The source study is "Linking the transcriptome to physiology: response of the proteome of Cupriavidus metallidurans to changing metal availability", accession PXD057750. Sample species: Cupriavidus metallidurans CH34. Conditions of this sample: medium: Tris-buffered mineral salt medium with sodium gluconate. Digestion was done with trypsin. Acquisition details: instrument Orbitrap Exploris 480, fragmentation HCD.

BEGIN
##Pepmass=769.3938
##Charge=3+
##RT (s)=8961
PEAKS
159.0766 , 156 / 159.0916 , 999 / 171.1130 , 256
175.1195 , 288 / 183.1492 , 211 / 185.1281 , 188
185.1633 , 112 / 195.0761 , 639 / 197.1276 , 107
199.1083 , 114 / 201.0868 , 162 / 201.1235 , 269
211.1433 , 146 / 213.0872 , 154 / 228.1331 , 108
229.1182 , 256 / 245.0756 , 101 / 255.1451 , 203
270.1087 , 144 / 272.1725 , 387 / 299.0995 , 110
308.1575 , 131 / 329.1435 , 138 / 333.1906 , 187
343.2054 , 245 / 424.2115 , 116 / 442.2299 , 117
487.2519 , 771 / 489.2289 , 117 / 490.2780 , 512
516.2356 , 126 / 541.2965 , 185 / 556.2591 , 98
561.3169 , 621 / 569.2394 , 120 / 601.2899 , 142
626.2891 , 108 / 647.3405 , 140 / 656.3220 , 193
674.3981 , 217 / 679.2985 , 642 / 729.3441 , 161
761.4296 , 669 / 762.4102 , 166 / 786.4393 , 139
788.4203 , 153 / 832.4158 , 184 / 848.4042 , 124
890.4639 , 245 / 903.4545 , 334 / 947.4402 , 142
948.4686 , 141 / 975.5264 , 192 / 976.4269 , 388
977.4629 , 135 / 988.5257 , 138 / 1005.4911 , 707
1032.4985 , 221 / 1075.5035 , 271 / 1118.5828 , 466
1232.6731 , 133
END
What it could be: {"LGAEAVDYQQILDESLAFAPR": 0.99}
Mods: none; Monoisotopic mass: 2305.1590 Da; Mass error: +0.2 ppm; Share of listed intensity explained: 39%; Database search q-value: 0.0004; Source protein: Adenylosuccinate synthetase (purA, Q1LLK1); Observed mass: 2305.160 Da; Specificity: one end was not made by the enzyme
Fragment annotation:
m/z 171.11: b2
m/z 175.12: y1
m/z 255.15: y2-NH3
m/z 272.17: y2
m/z 329.14: internal-GAEA
m/z 343.21: y3
m/z 424.21: b5-H2O
m/z 442.23: b5
m/z 490.28: y4
m/z 541.30: b6
m/z 561.32: y5
m/z 656.32: b7
m/z 674.40: y6
m/z 761.43: y7
m/z 890.46: y8
m/z 947.44: b9
m/z 1005.49: y9
m/z 1075.50: b10
m/z 1118.58: y10